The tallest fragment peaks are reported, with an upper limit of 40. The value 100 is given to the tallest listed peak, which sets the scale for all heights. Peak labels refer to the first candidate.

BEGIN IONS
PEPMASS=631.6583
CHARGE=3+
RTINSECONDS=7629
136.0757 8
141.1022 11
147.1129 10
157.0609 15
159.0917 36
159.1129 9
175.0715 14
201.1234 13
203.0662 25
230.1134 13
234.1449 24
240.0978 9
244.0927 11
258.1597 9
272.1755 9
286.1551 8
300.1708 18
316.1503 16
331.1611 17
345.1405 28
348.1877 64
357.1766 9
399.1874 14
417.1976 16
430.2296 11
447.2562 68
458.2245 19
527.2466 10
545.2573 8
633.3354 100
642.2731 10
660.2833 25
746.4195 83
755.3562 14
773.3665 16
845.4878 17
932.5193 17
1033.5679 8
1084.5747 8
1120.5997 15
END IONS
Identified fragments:
147.11  y1
159.09  imm W
175.07  a2
201.12  internal IS
203.07  b2
230.11  internal TQ
234.14  y2
244.09  internal QD
258.16  internal WV-CO
272.18  internal LW-CO
286.16  internal WV
300.17  internal LW
316.15  b3
331.16  y3-NH3
345.14  internal TQD
348.19  y3
357.18  internal QDI
399.19  b4-H2O
417.20  b4
430.23  y4-NH3
447.26  y4
458.22  internal DLTQ
527.25  b5-H2O
545.26  b5
633.34  y5
642.27  b6-H2O
660.28  b6
746.42  y6
755.36  b7-H2O
773.37  b7
845.49  y7
932.52  y8
1033.57  y9
1120.60  y10
Rank 1: SDLTQDISTSVLWVNSK (probable, 90%)
Calculated monoisotopic mass: 1891.9527 Da; Error: +0.2 ppm; Observed mass: 1891.953 Da; Residues the ladder does not order: S1-D2

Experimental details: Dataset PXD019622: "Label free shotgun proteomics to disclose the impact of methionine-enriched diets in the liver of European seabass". Origin (species): Dicentrarchus labrax. Sample details: material: liver; time: 85 days of feeding. Digest: trypsin. Which instrument? Q Exactive.